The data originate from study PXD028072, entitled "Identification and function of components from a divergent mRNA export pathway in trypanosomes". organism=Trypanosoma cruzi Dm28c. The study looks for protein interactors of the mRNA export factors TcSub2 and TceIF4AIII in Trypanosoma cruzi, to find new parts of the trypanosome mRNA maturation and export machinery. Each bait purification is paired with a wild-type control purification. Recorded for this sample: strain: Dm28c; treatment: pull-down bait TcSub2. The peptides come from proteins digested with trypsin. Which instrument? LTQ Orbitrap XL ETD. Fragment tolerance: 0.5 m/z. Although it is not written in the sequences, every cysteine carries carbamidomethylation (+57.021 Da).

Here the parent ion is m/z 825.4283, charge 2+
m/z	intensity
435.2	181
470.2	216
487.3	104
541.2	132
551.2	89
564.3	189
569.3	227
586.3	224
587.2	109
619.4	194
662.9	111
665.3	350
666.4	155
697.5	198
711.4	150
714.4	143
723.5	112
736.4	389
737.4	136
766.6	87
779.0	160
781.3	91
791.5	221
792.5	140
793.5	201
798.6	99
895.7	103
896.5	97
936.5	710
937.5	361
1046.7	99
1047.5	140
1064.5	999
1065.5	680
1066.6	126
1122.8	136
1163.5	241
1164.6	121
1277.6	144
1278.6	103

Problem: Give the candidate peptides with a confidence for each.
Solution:
1. VSGENVQLSATELFR, 99%

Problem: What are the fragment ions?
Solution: y3 (435.2) | y4 (564.3) | y5 (665.3) | y6 (736.4) | y8 (936.5) | y9 (1064.5) | y10 (1163.5) | y11 (1277.6) | b5 (487.3) | b6 (586.3) | b7 (714.4) | y9-NH3 (1047.5) | b5-NH3 (470.2) | b6-NH3 (569.3) | b9-H2O (896.5) | b6+i (587.2) | y5+i (666.4) | y6+i (737.4) | y8+i (937.5) | y9+i (1065.5) | y10+i (1164.6) | y11+i (1278.6)

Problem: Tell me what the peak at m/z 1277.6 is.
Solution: The peak at m/z 1277.6 is assigned to y11, which represents the last 11 residues (NVQLSATELFR), charge 1+.